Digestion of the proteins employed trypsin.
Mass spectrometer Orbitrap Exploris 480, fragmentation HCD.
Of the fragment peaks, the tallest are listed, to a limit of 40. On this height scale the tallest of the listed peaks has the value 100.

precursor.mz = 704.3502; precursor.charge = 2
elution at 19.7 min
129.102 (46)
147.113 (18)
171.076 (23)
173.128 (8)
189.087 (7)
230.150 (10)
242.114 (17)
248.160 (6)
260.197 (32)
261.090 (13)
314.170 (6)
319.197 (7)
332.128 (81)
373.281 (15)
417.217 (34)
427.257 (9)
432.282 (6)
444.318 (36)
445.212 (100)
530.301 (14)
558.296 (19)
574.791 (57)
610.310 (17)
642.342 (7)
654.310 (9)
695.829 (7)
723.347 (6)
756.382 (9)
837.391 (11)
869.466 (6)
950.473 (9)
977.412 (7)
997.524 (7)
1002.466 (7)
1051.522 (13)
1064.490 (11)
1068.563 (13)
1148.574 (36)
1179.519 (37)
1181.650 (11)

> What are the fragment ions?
{"147.113": "y1 +K", "723.347": "y5", "837.391": "y6 +N", "950.473": "y7 +I", "1051.522": "y8 +T", "1148.574": "y9 +P", "574.791": "y9(2+)", "610.310": "y10(2+) +A", "189.087": "b2 +ST", "129.102": "y1-H2O", "171.076": "b2-H2O", "242.114": "b3-H2O", "695.829": "precursor-NH3(2+)"}

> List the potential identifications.
- STAPTINHFYEK (secure, 99%)

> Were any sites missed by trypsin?
No site was missed.